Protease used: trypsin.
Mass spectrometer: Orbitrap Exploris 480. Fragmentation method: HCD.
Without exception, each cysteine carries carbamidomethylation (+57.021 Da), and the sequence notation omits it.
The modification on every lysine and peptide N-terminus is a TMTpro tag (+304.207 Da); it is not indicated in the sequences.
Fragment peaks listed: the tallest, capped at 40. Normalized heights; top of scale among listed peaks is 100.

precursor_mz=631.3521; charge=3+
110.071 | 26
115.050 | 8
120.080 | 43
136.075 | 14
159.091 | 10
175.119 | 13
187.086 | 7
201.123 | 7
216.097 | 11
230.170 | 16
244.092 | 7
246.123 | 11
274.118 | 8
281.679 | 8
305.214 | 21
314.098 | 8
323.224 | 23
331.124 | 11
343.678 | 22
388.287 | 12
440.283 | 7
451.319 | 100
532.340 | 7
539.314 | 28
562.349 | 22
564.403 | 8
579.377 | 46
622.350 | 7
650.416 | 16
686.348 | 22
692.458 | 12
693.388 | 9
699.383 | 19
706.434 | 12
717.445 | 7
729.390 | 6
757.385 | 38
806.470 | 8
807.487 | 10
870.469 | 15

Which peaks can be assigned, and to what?
y1 +K at 451.319, y2 +Q at 579.377, y3 +I at 692.458, y4 +D at 807.487, b2 +SF at 539.314, b3 +M[Oxidation] at 686.348, b4 +A at 757.385, b5 +L at 870.469, y2-NH3 at 562.349, y2-NH3++ at 281.679, b3-CH4SO at 622.350, b4-CH4SO at 693.388, b5-CH4SO at 806.470, a4 at 729.390, int. LS at 201.123, int. SQ at 216.097, int. QD at 244.092, int. SQD at 331.124, imm(F) at 120.080, whole tag at 305.214

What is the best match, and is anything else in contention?
SFM[Oxidation]ALSQDIQK
Probability correct: 0.99
Alternatives: -

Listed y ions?
y1, y2, y3 and y4.

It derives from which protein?
Caprin-1 (CAPRIN1, Q14444), residues 115 to 125.

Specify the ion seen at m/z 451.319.
The annotation at m/z 451.319 is y1, which stands for the last residue (K), charge 1+.